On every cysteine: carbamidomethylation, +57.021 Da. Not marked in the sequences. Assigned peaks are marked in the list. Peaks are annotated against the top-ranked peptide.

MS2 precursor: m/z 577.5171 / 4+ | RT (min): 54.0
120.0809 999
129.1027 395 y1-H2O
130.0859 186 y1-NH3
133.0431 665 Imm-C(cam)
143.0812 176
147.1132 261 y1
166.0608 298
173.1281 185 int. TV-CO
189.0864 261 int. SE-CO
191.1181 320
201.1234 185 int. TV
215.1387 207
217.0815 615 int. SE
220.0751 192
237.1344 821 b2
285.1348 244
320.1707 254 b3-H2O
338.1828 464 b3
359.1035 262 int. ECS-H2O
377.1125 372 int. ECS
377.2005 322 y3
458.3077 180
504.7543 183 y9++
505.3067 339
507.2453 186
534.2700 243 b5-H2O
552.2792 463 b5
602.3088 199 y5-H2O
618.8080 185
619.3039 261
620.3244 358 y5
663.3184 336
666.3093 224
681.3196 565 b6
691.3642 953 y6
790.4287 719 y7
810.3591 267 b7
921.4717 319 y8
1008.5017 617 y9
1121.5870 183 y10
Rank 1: VHTVDEECSELSMVADKTEK
Estimated confidence: almost certain
Modified residues: only the fixed ones | Precursor error: -0.6 ppm | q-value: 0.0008 | Measured neutral mass: 2306.039 Da

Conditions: The sample was sourced from Mus musculus. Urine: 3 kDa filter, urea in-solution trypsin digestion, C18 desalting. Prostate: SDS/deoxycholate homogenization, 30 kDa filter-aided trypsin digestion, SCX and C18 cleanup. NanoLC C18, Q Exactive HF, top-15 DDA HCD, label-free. Sample conditions: material: urine; treatment: untreated (before hormone pellet); time: 0 weeks. Proteolysis: trypsin. Fragmented by HCD.